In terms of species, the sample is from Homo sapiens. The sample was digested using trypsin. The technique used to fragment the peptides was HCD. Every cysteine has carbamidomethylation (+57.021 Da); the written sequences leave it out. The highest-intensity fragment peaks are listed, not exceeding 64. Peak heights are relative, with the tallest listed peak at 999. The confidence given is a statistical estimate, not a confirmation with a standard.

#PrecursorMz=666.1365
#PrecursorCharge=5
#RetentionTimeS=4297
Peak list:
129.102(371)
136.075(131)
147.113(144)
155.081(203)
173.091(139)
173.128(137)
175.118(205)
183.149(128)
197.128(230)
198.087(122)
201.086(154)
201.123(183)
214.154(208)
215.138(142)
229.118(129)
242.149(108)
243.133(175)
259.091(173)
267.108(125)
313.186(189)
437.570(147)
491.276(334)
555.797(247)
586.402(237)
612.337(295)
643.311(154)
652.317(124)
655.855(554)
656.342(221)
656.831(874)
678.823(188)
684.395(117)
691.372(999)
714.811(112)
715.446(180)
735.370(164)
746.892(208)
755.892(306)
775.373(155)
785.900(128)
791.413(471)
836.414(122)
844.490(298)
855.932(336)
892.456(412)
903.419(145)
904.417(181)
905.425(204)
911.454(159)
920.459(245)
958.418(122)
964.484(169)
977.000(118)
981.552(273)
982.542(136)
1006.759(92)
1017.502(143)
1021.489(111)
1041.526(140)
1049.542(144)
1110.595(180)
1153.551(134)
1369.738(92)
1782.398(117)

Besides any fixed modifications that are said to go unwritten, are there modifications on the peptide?
Yes - oxidation on M7.

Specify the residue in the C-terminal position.
Arginine, symbol R.

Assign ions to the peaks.
175.12 y1+ +R; 586.40 y5+; 715.45 y6+ +E; 844.49 y7+ +E; 981.55 y8+ +H; 491.28 y8++; 1110.60 y9+ +E; 555.80 y9++; 612.34 y10++ +L; 655.86 y11++ +S; 437.57 y11+++; 691.37 y12++ +A; 755.89 y13++ +E; 791.41 y14++ +A; 855.93 y15++ +E; 920.46 y16++ +E; 977.00 y17++ +L; 242.15 b2+ +QL; 652.32 b11++; 746.89 y13-H2O++; 911.45 y16-H2O++; 958.42 b8-NH3+; 643.31 b11-H2O++; 678.82 b12-H2O++; 735.37 b13-H2O++; 214.15 a2+; 173.09 internal EA-CO; 173.13 internal SL-CO; 201.09 internal EA; 201.12 internal SL; 215.14 internal LE-CO; 243.13 internal LE; 259.09 internal EE; 267.11 internal EH

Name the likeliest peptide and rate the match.
QLEAEKM(+15.99)ELQSALEEAEASLEHEEGKILR
ID confidence: confident, 99%
Other candidates: none

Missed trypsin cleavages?
Missed sites: 2, after K6 and K26.